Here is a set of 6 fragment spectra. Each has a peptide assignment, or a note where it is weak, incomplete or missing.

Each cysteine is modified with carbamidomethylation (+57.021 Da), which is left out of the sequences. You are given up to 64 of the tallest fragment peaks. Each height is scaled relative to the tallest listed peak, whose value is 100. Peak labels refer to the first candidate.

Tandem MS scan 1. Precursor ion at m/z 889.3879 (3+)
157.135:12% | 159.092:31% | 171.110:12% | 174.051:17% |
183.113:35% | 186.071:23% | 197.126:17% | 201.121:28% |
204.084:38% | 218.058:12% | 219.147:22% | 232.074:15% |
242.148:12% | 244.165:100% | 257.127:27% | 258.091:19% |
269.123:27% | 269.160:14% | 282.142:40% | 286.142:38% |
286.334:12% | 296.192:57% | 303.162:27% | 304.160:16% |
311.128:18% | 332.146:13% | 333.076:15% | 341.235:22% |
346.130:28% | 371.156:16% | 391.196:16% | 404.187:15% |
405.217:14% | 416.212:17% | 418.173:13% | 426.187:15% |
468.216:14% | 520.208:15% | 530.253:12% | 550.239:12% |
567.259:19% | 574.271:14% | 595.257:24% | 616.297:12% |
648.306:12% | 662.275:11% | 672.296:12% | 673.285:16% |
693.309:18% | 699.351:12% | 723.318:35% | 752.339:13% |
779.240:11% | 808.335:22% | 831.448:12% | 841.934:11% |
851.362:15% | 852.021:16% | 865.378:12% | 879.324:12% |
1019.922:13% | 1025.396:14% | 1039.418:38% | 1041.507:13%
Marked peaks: 183.113: b2-H2O | 201.121: b2 | 244.165: y2 | 257.127: y5-NH3++ | 269.123: int. PGN | 296.192: b3-H2O | 416.212: y4 | 530.253: y5 | 693.309: y6 | 808.335: y7 | 865.378: y8 | 1025.396: y9
Peptide: VTIPGNYYQQM[Oxidation]CGLCGDYNGDPK, probability 80% / VTIP[Oxidation]GNYYQQMCGLCGDYNGDPK, probability 10%
Precursor neutral mass: 2665.142 Da

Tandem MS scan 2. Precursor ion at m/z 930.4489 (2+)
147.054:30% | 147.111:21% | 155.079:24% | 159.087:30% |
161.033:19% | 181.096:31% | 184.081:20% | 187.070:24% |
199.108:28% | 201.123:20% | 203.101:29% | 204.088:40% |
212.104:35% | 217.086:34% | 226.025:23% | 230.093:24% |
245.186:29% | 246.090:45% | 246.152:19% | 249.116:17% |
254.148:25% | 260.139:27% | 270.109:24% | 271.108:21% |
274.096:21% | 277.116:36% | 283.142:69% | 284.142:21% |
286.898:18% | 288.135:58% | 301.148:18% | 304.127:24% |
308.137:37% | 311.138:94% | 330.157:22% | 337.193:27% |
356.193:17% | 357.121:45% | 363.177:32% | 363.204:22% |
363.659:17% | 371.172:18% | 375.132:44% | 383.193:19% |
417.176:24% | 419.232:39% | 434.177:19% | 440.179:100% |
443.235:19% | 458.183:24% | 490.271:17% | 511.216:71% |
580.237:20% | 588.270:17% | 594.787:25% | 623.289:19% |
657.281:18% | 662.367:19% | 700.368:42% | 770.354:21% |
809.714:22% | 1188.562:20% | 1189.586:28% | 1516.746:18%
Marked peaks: 217.086: b2 | 246.152: y2 | 330.157: b3 | 443.235: b4 | 594.787: y10++ | 700.368: y6 | 1188.562: y10
Peptide: SEILN[Deamidated]NPPYMPDLEAR, probability 30% / SEILNN[Deamidated]PPYMPDLEAR, probability 20% / SEILNNPPYMPDLEAR at M+1, probability 15% / none of these, probability 35%
Precursor neutral mass: 1858.883 Da

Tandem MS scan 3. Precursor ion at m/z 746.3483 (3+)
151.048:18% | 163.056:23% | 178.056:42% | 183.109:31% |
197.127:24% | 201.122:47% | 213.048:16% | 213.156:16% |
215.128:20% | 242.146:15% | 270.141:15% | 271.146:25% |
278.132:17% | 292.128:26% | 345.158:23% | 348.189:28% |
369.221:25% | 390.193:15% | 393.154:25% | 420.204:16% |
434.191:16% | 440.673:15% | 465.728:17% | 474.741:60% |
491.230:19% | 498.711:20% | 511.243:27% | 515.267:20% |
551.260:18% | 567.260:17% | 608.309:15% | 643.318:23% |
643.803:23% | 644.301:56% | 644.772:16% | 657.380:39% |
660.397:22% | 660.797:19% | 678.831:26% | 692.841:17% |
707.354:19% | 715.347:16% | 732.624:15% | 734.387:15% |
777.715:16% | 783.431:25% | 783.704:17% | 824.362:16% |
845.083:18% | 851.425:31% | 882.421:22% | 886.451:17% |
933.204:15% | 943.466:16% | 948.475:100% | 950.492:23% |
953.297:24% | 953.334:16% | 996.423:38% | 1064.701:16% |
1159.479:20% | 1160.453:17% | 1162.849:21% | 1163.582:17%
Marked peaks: 348.189: y3 | 434.191: b8++ | 465.728: y9-H2O++ | 474.741: y9++ | 498.711: b9++ | 511.243: y4 | 851.425: y8 | 948.475: y9 | 996.423: b9 | 1159.479: b10
Peptide: GVCVHENAEYQPGSPVYSNK at M+2, probability 85% / none of these, probability 15%
Mods: only the fixed ones
Share of listed intensity explained: 24%
Backbone bonds with an ion: 7 of 19
Precursor neutral mass: 2236.023 Da (M+2 peak)
Stretches of unproven order: G1-A8, G13-V16, S18-K20

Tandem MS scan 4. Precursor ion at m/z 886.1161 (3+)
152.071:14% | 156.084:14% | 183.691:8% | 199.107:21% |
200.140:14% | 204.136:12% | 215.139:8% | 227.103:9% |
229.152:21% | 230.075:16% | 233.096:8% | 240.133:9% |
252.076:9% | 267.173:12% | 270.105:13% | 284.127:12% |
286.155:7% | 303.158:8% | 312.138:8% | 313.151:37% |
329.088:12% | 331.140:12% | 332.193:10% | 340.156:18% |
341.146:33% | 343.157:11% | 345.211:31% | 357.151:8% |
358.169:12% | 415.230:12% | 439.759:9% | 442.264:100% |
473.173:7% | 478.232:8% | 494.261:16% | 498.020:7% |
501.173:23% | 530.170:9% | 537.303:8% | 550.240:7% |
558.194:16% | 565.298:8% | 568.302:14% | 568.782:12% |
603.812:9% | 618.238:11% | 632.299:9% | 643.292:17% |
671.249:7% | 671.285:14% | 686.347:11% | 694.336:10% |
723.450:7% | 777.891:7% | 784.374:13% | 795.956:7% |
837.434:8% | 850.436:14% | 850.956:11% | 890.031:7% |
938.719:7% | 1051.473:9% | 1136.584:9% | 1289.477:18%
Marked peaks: 270.105: b3 | 284.127: int. PDA | 313.151: a4 | 331.140: int. CGI | 341.146: b4 | 345.211: y3 | 439.759: y8++ | 442.264: y4 | 473.173: a5 | 494.261: int. PEGPL | 501.173: b5 | 558.194: b6 | 565.298: int. PEGPLA | 568.302: y10++ | 603.812: y11++ | 643.292: a7 | 671.285: b7 | 694.336: int. PCHSLV | 723.450: y7-H2O | 784.374: b8 | 850.436: y16++
Peptide: GPDACGIITAPEGPLAPCHSLVPPTK at M+1, probability 90%
Mods: only the fixed ones
Share of listed intensity explained: 48%
Backbone bonds with an ion: 12 of 25
Precursor neutral mass: 2655.326 Da (M+1 peak)
Stretches of unproven order: G1-D3, T9-A10, P11-L15, P17-C18, H19-V22, P24-K26

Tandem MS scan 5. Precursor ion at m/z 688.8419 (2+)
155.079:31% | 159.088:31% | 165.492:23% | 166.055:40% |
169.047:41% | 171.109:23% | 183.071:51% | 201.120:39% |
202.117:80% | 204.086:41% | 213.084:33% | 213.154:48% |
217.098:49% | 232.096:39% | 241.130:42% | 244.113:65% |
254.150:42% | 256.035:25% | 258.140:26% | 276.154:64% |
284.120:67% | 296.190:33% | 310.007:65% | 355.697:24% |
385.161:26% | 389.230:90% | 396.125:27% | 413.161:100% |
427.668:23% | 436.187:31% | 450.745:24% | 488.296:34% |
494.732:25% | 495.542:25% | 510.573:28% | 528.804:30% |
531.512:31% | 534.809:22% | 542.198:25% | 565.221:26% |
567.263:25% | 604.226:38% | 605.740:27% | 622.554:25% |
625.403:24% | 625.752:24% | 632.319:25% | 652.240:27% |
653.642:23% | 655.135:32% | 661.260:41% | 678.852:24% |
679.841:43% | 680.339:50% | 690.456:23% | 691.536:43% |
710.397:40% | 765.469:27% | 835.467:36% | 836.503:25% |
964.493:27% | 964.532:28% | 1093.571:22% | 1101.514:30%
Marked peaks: 155.079: b2 | 258.140: y2-H2O | 276.154: y2 | 284.120: b3 | 385.161: a4 | 389.230: y3 | 413.161: b4 | 488.296: y4 | 542.198: b5 | 679.841: parent-H2O++ | 680.339: parent-NH3++ | 835.467: y7 | 964.532: y8 | 1093.571: y9 | 1101.514: b10
Peptide: PGEEEFSIVLEK, probability 99%
Mods: none
Share of listed intensity explained: 29%
Backbone bonds with an ion: 7 of 11
Precursor neutral mass: 1375.669 Da
Stretches of unproven order: P1-G2, F6-I8, E11-K12

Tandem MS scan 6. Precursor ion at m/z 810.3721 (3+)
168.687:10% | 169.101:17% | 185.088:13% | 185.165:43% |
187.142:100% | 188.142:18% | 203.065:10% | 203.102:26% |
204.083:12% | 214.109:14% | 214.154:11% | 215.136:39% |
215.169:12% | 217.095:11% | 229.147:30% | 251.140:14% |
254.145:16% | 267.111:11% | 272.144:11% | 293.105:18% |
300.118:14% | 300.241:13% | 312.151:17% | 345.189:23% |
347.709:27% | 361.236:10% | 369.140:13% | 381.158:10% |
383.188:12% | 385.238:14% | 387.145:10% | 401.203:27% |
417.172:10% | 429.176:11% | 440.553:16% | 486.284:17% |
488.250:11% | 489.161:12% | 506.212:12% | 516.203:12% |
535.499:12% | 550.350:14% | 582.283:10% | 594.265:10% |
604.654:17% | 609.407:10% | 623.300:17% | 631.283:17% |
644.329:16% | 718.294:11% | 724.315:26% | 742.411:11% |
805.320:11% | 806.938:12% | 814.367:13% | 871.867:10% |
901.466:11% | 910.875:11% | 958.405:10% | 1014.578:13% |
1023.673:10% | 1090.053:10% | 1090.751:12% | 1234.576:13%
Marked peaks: 187.142: a2 | 188.142: a2 iso1 | 215.136: b2 | 229.147: y2-NH3 | 254.145: y4++ | 300.118: int. PDS | 383.188: b4-H2O | 387.145: int. PDSS | 401.203: b4 | 582.283: y9++ | 644.329: y5 | 1234.576: y10
Peptide: TLEGLPDSSFFAPDCFHFNVK at M+1, probability 80% / none of these, probability 20%
Precursor neutral mass: 2428.094 Da (M+1 peak)

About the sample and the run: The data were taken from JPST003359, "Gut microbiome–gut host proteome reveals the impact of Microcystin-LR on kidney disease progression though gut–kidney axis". The study asks how the cyanotoxin microcystin-LR affects chronic kidney disease progression through the gut–kidney axis, using gut microbiome and gut host proteome profiling. Animals were in four groups: control, microcystin-LR exposure, adenine-induced kidney disease, and adenine plus microcystin-LR, with repeat injections per animal. Proteins were cut into peptides with trypsin.